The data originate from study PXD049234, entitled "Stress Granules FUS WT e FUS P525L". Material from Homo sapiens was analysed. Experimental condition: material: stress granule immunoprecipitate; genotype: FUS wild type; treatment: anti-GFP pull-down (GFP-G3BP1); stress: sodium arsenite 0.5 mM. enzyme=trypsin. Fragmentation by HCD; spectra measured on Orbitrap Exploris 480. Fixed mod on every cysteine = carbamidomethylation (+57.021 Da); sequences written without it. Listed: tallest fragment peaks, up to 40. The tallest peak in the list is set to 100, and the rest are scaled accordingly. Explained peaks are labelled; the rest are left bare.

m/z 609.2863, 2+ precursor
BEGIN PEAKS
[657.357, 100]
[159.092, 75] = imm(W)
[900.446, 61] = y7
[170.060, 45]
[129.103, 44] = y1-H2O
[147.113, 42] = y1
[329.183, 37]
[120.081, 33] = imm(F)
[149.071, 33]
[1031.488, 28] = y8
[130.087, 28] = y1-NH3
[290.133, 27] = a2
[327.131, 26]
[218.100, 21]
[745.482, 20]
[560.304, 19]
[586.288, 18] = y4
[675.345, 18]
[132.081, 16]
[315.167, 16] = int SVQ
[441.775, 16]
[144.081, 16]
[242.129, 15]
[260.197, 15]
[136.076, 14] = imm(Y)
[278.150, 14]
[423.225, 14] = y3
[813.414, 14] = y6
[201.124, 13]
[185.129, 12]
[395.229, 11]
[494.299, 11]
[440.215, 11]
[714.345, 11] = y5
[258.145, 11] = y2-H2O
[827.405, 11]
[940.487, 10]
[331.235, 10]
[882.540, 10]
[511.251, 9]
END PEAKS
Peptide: WMSVQYFEK - 99%
Molecular formula: C58H80N12O15S
Error: -0.5 ppm
Backbone bonds with an ion: 7 of 8
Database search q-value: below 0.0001
Protein match: Centrosomal protein of 152 kDa (CEP152, O94986)
Position in protein: 1081-1089
Species: Homo sapiens
Measured neutral mass: 1216.558 Da